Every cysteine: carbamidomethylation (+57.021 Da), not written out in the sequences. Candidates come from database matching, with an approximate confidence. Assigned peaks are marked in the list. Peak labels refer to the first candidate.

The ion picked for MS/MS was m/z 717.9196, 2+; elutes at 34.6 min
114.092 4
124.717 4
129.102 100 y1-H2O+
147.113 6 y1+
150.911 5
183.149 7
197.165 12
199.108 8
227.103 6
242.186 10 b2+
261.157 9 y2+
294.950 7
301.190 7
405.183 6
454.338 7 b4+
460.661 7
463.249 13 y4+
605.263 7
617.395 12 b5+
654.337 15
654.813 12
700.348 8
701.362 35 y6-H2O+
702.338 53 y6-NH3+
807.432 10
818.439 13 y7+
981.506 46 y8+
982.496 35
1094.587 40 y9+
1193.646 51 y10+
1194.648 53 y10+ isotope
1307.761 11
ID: KIVIYVQQTTNK 0.99
Modified residues: none | Molecular formula: C65H111N17O19 | Precursor mass error: +0.3 ppm | Protein's organism: Homo sapiens | Neutral mass: 1433.825 Da | Order not shown by the fragments: K1-I2, V6-Q8

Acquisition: The biological source of the sample is Homo sapiens. The proteins had been digested by trypsin. Tandem mass spectra were obtained by HCD.